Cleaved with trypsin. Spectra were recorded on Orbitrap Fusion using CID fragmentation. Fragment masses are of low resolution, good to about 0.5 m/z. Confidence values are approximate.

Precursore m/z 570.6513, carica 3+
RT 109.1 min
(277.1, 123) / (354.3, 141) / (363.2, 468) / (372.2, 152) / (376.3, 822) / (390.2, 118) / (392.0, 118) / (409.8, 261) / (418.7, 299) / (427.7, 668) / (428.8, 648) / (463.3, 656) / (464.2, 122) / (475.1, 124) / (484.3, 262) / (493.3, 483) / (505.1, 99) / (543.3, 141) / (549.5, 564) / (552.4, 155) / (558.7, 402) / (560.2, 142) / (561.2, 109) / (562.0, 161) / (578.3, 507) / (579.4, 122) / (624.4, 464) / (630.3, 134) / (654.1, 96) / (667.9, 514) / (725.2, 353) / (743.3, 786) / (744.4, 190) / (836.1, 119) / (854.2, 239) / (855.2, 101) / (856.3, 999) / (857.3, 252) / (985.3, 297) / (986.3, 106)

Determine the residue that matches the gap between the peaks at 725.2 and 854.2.
The step is 129.0; glutamate (E) has residue mass 129.0 and matches it.

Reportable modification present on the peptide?
Yes, it carries a TMT 6/10/11-plex tag on the N-terminus, oxidation on M8 and a TMT 6/10/11-plex tag on K11.

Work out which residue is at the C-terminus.
Lysine, i.e. K.

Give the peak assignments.
mz,ion
376.3,y1+ +K[TMT6plex]
463.3,y2+ +S
578.3,y3+ +D
725.2,y4+ +M[Oxidation]
854.2,y5+ +E
427.7,y5++
630.3,b4+
743.3,b5+ +I
372.2,b5++
856.3,b6+ +I
985.3,b7+ +E
493.3,b7++
624.4,b9++ +M[Oxidation]D
667.9,b10++ +S
560.2,y3-H2O+
418.7,y5-H2O++
363.2,b5-H2O++ or y4++
484.3,y6++ or b7-H2O++
464.2,y2+ isotope
579.4,y3+ isotope
744.4,b5+ isotope
855.2,y5+ isotope
857.3,b6+ isotope
986.3,b7+ isotope

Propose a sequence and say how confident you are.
{"[TMT6plex]-AITDIIEM[Oxidation]DSK[TMT6plex]": 0.99}